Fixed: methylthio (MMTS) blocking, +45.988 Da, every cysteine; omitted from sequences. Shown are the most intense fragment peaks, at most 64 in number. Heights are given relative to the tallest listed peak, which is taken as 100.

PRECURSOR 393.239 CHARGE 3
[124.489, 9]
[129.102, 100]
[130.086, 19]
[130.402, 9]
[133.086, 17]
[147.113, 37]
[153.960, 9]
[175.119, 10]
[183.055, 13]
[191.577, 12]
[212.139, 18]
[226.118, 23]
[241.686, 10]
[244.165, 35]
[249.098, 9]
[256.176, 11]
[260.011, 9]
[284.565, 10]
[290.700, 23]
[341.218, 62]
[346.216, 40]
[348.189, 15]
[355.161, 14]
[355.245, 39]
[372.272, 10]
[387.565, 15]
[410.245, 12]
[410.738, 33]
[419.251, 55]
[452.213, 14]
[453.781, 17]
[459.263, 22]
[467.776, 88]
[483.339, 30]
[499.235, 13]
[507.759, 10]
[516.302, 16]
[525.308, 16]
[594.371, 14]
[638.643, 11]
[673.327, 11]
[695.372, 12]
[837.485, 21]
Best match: RVVKPQEPPK (confidence 99%)
Elemental formula: C53H92N16O14
Calculated monoisotopic mass: 1176.6979 Da
Share of listed intensity explained: 76%
Bonds covered: 7 of 9
Neutral mass: 1176.695 Da
Assigned peaks: y1-18 at 129.102; b8^2 at 467.776; y3 at 341.218; b7^2 at 419.251; b6-17^2 at 346.216; b3 at 355.245; y1 at 147.113; y2 at 244.165; b7-17^2 at 410.738; b4 at 483.339; b5^2 at 290.700; internal PQ at 226.118; b8-17^2 at 459.263; b7 at 837.485; y1-17 at 130.086; b9^2 at 516.302; prec-17^3 at 387.565; y6^2 at 348.189; internal PQEP at 452.213; internal PQE at 355.161; b7-18^2 at 410.245; y6 at 695.372; b2 at 256.176

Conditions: Organism: Marchantia polymorpha. Proteins were proteolysed with trypsin. Data were collected with HCD fragmentation on Orbitrap Exploris 480.